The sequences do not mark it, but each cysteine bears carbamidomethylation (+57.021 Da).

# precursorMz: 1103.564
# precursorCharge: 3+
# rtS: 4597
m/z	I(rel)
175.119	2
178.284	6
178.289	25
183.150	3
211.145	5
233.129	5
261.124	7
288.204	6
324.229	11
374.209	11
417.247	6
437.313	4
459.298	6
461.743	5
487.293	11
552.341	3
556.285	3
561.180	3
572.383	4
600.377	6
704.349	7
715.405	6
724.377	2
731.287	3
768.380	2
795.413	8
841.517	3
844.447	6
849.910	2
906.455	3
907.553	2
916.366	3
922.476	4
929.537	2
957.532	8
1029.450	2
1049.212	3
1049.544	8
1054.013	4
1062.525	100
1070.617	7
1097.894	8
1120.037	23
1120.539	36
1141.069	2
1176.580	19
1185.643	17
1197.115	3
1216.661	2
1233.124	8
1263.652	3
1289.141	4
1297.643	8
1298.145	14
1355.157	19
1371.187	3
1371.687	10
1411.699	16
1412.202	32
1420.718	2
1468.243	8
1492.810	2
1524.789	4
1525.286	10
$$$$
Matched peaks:
175.119,y1+ +R
288.204,y2+ +L
417.247,y3+ +E
922.476,y7+
461.743,y7++
704.349,y12++
768.380,y13++ +Q
849.910,y14++ +Y
906.455,y15++ +L
1062.525,y18++ +PNT
1120.037,y19++ +D
1176.580,y20++ +L
1233.124,y21++ +L
1297.643,y22++ +E
1355.157,y23++ +D
1411.699,y24++ +L
1468.243,y25++ +L
1524.789,y26++ +L
1049.212,y27+++ +P
261.124,b2+ +YP
374.209,b3+ +L
487.293,b4+ +L
600.377,b5+ +L
715.405,b6+ +D
844.447,b7+ +E
957.532,b8+ +L
1070.617,b9+ +L
1185.643,b10+ +D
1120.539,y9-H2O+
1054.013,y18-NH3++
1289.141,y22-NH3++
233.129,a2+
459.298,a4+
572.383,a5+
929.537,a8+
1097.894,prec-NH3+++
183.150,PL-CO internal
211.145,PL internal
324.229,PLL internal
437.313,PLLL internal
552.341,PLLLD internal
1049.544,y27+++ iso1
1298.145,y22++ iso1
1412.202,y24++ iso1
1525.286,y26++ iso1
Rank 1: YPLLLDELLDPNTLYQPTATDAYRDELR
Confidence in the match: 98%
Mods: none; Molecular formula: C149H230N36O49; Monoisotopic mass: 3307.6612 Da; Matched intensity: 84%; Bond coverage: 18 of 27; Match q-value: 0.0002; Taxon: Escherichia coli; Neutral mass: 3307.670 Da; Order not fixed by the main ion series: P11-T13, P17-D21, A22-D25

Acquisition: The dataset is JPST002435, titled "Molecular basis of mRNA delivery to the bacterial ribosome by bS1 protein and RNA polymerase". Source organism: Escherichia coli. Experimental condition: fraction: peptide SEC fraction 6. Protease used: trypsin. Peptides were fragmented with HCD and the spectra were recorded on Orbitrap Fusion Lumos.